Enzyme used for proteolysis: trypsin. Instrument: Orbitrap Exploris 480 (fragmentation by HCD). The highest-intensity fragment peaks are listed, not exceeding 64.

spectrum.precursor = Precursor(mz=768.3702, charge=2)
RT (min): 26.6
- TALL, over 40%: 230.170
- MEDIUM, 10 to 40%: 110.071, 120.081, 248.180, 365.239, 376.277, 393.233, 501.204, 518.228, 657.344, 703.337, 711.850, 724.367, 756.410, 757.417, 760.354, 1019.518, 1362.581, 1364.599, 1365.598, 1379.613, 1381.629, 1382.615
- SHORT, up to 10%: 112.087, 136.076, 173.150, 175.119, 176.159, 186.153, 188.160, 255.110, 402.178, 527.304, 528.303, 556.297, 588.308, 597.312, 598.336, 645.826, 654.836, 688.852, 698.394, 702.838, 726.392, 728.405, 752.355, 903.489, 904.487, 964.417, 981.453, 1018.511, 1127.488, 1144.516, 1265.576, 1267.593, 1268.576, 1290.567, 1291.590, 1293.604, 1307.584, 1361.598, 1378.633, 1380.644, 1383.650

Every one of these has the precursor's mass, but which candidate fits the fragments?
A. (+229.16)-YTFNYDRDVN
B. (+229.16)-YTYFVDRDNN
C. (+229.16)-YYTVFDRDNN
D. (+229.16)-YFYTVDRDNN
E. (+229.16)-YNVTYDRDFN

C

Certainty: 0.99
Fragment matches: 230.170 is whole tag | 393.233 is b1 | 657.344 is b3 | 756.410 is b4 | 120.081 is imm F | 365.239 is a1 | 501.204 is y4-NH3 | 518.228 is y4 | 136.076 is imm Y | 556.297 is b2 | 1018.511 is b6 | 528.303 is a2 | 904.487 is b5 iso1 | 903.489 is b5 | 112.087 is imm R-NH3